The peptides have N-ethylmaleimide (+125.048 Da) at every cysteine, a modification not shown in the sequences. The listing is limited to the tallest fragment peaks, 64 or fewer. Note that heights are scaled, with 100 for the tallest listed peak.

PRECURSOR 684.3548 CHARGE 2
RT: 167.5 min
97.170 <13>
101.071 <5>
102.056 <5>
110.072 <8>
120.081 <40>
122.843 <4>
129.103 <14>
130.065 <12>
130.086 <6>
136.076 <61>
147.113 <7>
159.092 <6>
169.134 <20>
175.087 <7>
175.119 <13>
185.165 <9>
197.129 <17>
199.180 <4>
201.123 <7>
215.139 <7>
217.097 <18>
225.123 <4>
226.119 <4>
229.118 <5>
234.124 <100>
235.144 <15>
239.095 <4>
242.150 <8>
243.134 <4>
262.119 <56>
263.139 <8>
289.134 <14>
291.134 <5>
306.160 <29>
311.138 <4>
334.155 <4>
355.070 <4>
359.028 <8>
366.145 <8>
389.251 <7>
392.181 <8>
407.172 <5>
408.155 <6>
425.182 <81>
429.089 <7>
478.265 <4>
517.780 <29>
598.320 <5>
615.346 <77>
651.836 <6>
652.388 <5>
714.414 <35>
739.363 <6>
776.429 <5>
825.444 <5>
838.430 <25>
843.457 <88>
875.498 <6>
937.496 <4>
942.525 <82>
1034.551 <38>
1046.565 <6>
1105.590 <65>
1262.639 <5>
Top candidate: WFPVVETNTFK
ID confidence: fairly high
Elemental formula: C67H94N14O17 | Calculated monoisotopic mass: 1366.6921 Da | Matched intensity: 18% | Backbone bonds with an ion: 5 of 10 | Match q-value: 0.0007 | Order not shown by the fragments: W1-F2, E6-F10
Fragment assignments:
- imm E, 102.056
- imm F, 120.081
- y1-H2O, 129.103
- y1-NH3, 130.086
- y1, 147.113
- imm W, 159.092
- a2, 306.160
- b2, 334.155
- y9²⁺, 517.780
- y6, 739.363
- y7, 838.430
- y8, 937.496
- y9, 1034.551
Likely interfering peptide: NFYVEVPELTR/2 at m/z 683.85, with y1 175.119, b2 262.119, y3 389.251, b3 425.182, y5 615.346, y6 714.414, y7 843.457, y8 942.525, y9 1105.590

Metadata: Derived from Drosophila melanogaster. Conditions of this sample: strain: S2R+; material: cells; genotype: control knockdown (lacZ dsRNA). The enzyme used for digestion was trypsin. Recorded with HCD fragmentation (instrument: Q Exactive Plus).